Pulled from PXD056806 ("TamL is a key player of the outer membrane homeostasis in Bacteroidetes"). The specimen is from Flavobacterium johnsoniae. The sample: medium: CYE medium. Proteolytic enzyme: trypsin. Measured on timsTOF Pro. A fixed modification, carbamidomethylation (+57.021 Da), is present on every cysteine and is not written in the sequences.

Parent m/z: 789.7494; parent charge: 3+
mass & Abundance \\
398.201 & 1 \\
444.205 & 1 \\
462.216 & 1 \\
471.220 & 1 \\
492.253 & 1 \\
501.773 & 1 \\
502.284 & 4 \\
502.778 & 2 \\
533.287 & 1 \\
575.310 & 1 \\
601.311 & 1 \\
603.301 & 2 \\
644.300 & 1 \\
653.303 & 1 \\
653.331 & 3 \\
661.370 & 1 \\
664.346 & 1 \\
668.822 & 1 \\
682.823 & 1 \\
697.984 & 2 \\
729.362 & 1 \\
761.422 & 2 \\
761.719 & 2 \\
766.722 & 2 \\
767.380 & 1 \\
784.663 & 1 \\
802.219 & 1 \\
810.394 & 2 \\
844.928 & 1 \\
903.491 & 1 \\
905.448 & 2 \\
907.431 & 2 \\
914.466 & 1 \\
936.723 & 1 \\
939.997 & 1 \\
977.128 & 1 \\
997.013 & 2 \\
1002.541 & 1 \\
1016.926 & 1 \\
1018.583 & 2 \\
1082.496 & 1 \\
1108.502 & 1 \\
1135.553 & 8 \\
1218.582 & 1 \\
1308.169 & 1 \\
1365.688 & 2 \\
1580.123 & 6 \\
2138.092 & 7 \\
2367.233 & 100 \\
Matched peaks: y4-H2O (444.21), y4 (462.22), b4 (492.25), y9²⁺ (501.77), y5 (575.31), y12²⁺ (653.33), y19³⁺ (664.35), b7 (761.42), b15-NH3²⁺ (767.38), y16-NH3²⁺ (844.93), y9 (1002.54), b13 (1365.69), y20 (2138.09), precursor (2367.23)
Possible peptides:
1) TKFDGIVSTITSN[+0.9840]GKEIIEEGK: 85%
2) none of these: 15%
Modified residues: deamidation on N13
Molecular formula: C103H171N25O38
Error: +2.0 ppm
Matched intensity: 66%
Protein: Gas vesicle protein (SAMN05444388_10552, A0A1M5NN03)
Protein's organism: Flavobacterium johnsoniae
Observed mass: 2366.226 Da
Residues the ladder does not order: T1-K2, G5-V7, S8-I10, T11-N13, G14-I17, E19-K22